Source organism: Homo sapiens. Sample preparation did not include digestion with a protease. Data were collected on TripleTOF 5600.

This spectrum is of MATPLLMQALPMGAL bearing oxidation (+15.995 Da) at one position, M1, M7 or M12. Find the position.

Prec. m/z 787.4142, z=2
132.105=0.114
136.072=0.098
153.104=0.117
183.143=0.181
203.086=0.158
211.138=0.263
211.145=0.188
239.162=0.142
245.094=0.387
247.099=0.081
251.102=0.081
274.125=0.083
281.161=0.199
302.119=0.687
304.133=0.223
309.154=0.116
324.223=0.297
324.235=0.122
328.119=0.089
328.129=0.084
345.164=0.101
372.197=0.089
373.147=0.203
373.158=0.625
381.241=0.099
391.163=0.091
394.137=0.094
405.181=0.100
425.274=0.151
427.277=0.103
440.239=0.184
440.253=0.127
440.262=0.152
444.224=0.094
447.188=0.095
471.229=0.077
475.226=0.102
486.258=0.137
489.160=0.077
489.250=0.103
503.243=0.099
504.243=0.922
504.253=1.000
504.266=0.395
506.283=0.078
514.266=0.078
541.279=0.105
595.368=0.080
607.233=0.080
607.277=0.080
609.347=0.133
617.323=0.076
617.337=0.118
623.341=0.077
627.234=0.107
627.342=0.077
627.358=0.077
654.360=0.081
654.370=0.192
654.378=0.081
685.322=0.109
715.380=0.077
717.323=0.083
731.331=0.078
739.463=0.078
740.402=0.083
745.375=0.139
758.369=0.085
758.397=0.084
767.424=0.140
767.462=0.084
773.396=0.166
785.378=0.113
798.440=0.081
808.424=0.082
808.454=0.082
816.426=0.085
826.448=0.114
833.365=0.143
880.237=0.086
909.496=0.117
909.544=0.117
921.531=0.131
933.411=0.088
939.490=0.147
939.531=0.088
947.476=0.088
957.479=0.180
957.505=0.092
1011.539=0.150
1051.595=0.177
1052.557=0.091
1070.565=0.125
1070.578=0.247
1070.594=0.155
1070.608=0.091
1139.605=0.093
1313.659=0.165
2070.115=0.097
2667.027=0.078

The site turns out to be M12: MATPLLMQALPM[+15.9949]GAL. y5 at 504.253, b9 at 957.479 and b10 at 1070.578 can be explained by M12 but not by M7. The ion evidence from b3 at 304.133, y5 at 504.253 and b10 at 1070.578 matches a modified M12 and not a modification on M1.

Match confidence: 0.99
Assigned peaks:
y1	132.105
b2	203.086
b3	304.133
y5-CH4SO	440.253
y5	504.253
b5	514.266
b6-H2O	609.347
y6	617.337
b6	627.358
b7	758.397
y8	816.426
b9-H2O	939.490
y9	947.476
b9	957.479
b10-H2O	1052.557
b10	1070.578